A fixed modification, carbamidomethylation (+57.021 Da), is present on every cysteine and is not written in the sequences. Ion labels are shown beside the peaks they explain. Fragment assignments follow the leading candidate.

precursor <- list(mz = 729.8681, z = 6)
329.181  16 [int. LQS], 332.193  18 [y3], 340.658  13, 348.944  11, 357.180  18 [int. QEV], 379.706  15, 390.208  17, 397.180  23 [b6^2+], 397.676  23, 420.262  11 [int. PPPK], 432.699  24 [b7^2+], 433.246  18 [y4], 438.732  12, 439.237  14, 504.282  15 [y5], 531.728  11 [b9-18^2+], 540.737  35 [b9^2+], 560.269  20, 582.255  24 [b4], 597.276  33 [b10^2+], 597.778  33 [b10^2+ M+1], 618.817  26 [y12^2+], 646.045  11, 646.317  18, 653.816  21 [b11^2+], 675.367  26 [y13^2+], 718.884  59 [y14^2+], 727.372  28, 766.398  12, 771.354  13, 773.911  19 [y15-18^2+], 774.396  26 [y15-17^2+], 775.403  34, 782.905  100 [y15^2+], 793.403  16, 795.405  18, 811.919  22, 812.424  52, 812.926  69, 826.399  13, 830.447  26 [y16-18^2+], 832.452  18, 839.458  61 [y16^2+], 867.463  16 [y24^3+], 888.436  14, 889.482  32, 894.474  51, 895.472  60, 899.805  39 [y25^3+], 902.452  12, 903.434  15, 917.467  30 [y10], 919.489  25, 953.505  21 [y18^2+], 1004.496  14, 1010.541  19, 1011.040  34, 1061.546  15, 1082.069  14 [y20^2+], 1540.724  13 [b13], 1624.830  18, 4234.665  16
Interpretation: CHRQPNASELLFSHPPPKDEQEVLQSLYRPGSATATQGK (confidence 0.99)
Modified residues: only the fixed ones; Molecular formula: C189H297N57O61S; Calculated monoisotopic mass: 4373.1611 Da; Intensity explained: 50%; Bond coverage: 20 of 38; Source protein: Mitochondrial RNA binding complex 1 subunit (LtaPh_3327400, A0A640KWS6); Protein's organism: Leishmania tarentolae; Observed mass: 4373.165 Da

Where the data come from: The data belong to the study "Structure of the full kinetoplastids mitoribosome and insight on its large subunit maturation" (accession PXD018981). Species listed for the study: Leishmania tarentolae and Trypanosoma cruzi cruzi. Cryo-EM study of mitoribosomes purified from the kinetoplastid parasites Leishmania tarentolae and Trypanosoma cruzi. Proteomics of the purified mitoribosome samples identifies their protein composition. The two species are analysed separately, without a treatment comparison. For digestion, trypsin was used. Instrument: Q Exactive; fragmentation: HCD.